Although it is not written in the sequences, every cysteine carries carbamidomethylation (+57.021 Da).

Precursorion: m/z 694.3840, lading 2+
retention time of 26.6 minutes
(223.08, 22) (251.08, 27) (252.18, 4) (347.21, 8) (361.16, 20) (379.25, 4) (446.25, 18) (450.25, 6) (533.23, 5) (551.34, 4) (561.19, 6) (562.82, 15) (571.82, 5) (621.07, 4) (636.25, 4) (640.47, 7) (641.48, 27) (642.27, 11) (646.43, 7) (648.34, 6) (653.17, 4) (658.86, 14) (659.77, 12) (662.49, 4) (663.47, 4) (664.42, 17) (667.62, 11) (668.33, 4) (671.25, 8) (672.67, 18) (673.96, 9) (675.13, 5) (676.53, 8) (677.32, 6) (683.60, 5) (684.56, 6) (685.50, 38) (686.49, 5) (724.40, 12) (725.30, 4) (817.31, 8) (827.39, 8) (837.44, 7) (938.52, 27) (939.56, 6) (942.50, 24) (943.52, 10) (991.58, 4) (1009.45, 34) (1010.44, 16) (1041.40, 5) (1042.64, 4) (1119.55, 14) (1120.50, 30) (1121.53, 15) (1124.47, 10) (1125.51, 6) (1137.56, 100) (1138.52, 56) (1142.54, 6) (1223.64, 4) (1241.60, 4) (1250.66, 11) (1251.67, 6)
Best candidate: HIQATLYDVTVK 0.99
PTMs: none; Formula: C63H102N16O19; Precursor mass error: +2.0 ppm; Explained intensity: 73%; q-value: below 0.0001; Precursor neutral mass: 1386.753 Da
Fragment annotation: a2 223.08 | b2 251.08 | y3 347.21 | b3-H2O 361.16 | b3 379.25 | y4 446.25 | b4 450.25 | b5-H2O 533.23 | b5 551.34 | y5 561.19 | b6-H2O 646.43 | b6 664.42 | prec-H2O^2 685.50 | y6 724.40 | y6 M+1 725.30 | b7 827.39 | y7 837.44 | y8 938.52 | y8 M+1 939.56 | b8 942.50 | b8 M+1 943.52 | y9-H2O 991.58 | y9 1009.45 | y9 M+1 1010.44 | b9 1041.40 | y10-H2O 1119.55 | y10-NH3 1120.50 | y10-NH3 M+1 1121.53 | b10-H2O 1124.47 | y10 1137.56 | y10 M+1 1138.52 | b10 1142.54 | b11-H2O 1223.64 | b11 1241.60 | y11 1250.66 | y11 M+1 1251.67

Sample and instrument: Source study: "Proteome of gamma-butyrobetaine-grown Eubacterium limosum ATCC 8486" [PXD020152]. This sample is of Eubacterium limosum origin. Conditions of this sample: strain: ATCC 8486; genome: CP019962.1; material: cells; treatment: gamma-butyrobetaine as growth substrate; dose: 50 mM; medium: defined anaerobic low salt medium. Peptides were produced with trypsin as the protease. The peptides were measured on Orbitrap Fusion. Fragment masses are of low resolution, good to about 0.5 m/z.